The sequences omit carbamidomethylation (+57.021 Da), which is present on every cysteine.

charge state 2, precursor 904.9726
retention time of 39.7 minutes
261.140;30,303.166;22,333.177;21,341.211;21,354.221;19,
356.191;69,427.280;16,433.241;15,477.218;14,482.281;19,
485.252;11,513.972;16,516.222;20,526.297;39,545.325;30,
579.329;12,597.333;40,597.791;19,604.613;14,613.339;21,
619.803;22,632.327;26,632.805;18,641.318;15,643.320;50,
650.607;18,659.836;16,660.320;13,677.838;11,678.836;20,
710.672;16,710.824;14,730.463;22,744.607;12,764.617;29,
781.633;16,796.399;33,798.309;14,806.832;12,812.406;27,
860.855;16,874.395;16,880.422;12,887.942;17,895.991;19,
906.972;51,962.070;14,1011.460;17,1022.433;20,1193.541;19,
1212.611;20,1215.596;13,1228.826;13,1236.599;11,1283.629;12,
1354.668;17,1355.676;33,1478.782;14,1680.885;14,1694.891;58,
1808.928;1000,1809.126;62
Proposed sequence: GGAGLVAACDHALALVDAK
Match confidence: 0.90
PTMs: only the fixed ones; Formula: C77H129N23O25S; Intensity explained: 60%; Protein: Methylglutaconyl-CoA hydratase (CCNA_02251, A0A0H3CA75); Location: 130-148; Specificity: one end was not made by the enzyme; Order not fixed by the main ion series: A3-L5, C9-A14, L15-V16, A18-K19
Interpreted peaks: y3 = 333.177, y5 = 545.325, y11 = 1212.611, y12 = 1283.629, y13 = 1354.668, y13²⁺ = 677.838, y17 = 1694.891, b5 = 356.191, b7 = 526.297, b8 = 597.333, b14²⁺ = 632.805, b17²⁺ = 796.399, y11-H2O²⁺ = 597.791, b8-H2O = 579.329, precursor = 1808.928

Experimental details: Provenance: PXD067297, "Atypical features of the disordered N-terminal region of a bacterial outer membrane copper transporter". Sample species: Caulobacter vibrioides NA1000. Experimental condition: strain: NA1000; medium: PYE. Enzyme: trypsin. Measurements were performed with timsTOF Pro as the instrument.